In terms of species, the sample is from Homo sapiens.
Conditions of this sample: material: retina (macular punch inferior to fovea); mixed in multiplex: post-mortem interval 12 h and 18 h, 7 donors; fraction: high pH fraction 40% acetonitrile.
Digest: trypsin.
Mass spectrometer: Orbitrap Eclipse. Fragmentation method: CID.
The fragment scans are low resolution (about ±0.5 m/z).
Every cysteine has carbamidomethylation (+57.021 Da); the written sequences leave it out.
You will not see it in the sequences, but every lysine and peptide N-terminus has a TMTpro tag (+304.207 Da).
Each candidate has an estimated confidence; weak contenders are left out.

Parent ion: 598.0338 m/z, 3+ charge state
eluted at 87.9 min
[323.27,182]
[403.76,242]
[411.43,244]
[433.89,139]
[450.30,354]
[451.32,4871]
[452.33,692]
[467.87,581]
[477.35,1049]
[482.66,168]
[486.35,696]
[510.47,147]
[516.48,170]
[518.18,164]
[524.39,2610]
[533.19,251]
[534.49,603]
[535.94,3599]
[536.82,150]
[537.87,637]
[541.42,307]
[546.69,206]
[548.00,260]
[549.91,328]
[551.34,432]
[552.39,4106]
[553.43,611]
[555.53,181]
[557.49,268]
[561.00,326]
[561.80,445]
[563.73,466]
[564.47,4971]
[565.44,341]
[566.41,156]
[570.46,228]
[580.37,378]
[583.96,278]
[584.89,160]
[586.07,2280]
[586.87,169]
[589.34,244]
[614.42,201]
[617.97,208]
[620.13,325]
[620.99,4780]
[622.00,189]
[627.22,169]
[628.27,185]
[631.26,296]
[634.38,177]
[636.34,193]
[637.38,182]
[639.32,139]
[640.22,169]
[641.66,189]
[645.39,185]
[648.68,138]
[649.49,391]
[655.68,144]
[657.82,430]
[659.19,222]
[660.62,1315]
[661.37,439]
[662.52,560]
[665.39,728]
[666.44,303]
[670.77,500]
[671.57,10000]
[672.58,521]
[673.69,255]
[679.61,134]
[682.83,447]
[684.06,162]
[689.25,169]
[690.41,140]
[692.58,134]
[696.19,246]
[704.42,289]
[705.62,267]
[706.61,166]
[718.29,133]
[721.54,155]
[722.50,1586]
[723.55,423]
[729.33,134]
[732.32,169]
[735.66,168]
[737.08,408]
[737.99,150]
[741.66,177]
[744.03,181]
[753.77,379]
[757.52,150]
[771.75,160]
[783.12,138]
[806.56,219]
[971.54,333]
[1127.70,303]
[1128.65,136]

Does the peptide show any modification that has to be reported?
No, nothing to report.

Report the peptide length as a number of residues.
A total of 11 residues.

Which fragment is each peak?
451.32 y1 +K
552.39 y2 +T
665.39 y3 +I
722.50 y4 +G
411.43 y5 2+ +V
971.54 b6
535.94 b7 2+ +V
1127.70 b8 +G
620.99 b9 2+ +I
671.57 b10 2+ +T
704.42 y4-H2O
477.35 b6-H2O 2+
452.33 y1 13C
553.43 y2 13C
723.55 y4 13C
1128.65 b8 13C

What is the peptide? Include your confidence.
TIFASFVGITK (confident)